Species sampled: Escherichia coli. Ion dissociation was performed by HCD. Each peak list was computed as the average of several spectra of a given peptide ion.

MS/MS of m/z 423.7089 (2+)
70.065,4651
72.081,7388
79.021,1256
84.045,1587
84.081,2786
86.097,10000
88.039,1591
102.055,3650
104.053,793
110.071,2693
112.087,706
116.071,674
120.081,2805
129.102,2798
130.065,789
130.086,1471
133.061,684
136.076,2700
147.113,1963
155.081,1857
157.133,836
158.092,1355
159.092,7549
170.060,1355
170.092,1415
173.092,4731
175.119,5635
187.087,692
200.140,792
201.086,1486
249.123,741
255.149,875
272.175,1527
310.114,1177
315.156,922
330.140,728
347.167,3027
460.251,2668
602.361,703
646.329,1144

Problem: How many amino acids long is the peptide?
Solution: Residues: 7.

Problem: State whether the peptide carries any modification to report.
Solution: No, none.

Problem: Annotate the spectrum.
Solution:
E-H2O immonium 84.045
L/I immonium 86.097
D immonium 88.039
E immonium 102.055
R-NH3 immonium 112.087
y1-NH3+ 158.092
W immonium 159.092
a2+ 173.092
y1+ 175.119
b2+ 201.086
y5-NH3++ 315.156
y3-NH3+ 330.140
y3+ 347.167
y4+ 460.251
y5+ 646.329

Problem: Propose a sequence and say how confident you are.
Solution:
  AEWIGDR | 99%

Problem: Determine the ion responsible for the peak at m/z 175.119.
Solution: m/z 175.119 corresponds to y1+, i.e. the last residue (R), charge 1+.

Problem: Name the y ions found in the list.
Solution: y1, y3, y4 and y5.

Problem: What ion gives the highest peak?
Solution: The peak at m/z 86.097 is L/I immonium: the immonium ion of leucine or isoleucine.

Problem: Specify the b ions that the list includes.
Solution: b2.